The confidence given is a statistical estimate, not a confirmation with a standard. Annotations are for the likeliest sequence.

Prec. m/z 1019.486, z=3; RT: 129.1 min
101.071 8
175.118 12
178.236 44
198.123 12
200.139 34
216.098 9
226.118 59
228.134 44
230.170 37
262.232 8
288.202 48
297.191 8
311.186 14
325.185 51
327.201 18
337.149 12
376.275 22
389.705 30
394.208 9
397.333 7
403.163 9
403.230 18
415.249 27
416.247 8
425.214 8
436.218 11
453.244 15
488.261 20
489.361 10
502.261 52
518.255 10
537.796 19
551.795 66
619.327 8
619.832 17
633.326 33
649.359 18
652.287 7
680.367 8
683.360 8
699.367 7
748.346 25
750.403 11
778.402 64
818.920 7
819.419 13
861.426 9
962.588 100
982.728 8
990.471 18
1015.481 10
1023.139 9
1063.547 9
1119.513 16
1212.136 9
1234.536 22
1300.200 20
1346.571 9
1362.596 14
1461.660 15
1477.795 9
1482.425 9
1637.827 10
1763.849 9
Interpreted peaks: y1 +R 175.118, y2 +L 288.202, y3 +D 403.230, y4 +D 518.255, y6 +TE 748.346, y7 +I 861.426, y8 +E 990.471, y9 +E 1119.513, y10 +D 1234.536, y11 +Q 1362.596, y12 +V 1461.660, b2 +NL 228.134, b3 +V 327.201, b9 1015.481, a2 200.139, int PQV 325.185, int SWE 403.163, int QAQP 425.214, int QPQV 453.244, int PQVQVQ 680.367, immonium Q 101.071
Proposed peptide: NLVSWESQAQPQVQVQDEEITEDDLR, very high
Mods: none
Theoretical neutral mass: 3055.4371 Da
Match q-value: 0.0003
Protein's organism: Felis catus
Precursor neutral mass: 3055.436 Da
Residues whose order the peaks leave open: N1-L2, S4-A9, Q10-Q14, T21-E22

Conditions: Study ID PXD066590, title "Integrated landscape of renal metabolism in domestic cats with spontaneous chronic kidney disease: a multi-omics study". The material is from Felis catus. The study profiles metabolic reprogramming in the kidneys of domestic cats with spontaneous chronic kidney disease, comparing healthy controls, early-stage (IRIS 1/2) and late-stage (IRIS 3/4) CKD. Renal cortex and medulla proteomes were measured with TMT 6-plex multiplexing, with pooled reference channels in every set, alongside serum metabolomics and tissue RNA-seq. Recorded for this sample: material: kidney cortex. The digesting enzyme was trypsin. Acquisition instrument: Orbitrap Fusion Lumos.